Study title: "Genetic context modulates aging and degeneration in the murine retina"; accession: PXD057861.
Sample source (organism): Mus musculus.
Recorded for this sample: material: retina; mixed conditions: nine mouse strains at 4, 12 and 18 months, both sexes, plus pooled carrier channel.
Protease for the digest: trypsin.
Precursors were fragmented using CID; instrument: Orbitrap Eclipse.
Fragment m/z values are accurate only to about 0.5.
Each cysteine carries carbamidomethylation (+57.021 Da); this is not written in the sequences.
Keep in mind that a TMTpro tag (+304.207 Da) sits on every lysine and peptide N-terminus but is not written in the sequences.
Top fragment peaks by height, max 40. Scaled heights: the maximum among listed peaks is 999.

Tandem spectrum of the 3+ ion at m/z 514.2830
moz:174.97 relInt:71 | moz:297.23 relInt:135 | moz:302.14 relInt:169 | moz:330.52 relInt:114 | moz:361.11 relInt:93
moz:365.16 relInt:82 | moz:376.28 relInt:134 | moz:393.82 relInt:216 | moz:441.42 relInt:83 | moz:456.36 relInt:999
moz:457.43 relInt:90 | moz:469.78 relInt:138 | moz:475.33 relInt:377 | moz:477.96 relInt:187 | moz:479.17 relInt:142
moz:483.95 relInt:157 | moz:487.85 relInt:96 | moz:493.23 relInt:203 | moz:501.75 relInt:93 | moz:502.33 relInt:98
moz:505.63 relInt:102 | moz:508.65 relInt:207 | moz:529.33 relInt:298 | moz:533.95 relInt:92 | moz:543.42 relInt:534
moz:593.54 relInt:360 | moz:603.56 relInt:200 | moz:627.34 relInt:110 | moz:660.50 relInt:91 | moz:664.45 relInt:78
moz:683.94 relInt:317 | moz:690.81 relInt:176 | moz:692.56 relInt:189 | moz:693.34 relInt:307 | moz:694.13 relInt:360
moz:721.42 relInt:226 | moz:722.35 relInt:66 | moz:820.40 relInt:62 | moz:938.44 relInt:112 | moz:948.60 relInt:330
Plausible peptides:
#1 AVQGCGAHPAIR, probability 0.99
Monoisotopic mass: 1539.8265 Da; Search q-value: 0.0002; Source protein: Neurofibromin (Nf1, Q04690); Organism: Mus musculus; Observed mass: 1539.827 Da; Order not fixed by the main ion series: P9-A10
Peak labels:
- y1, 174.97
- y5++, 297.23
- y7++, 361.11
- b1, 376.28
- y8++, 441.42
- y4, 456.36
- y4 iso1, 457.43
- y9++, 469.78
- b2, 475.33
- parent-H2O+++, 508.65
- y10++, 533.95
- b8++, 543.42
- y5, 593.54
- b3, 603.56
- b10++, 627.34
- b4, 660.50
- y6, 664.45
- b11++, 683.94
- y7, 721.42
- y7 iso1, 722.35
- b5, 820.40
- y9, 938.44
- b7, 948.60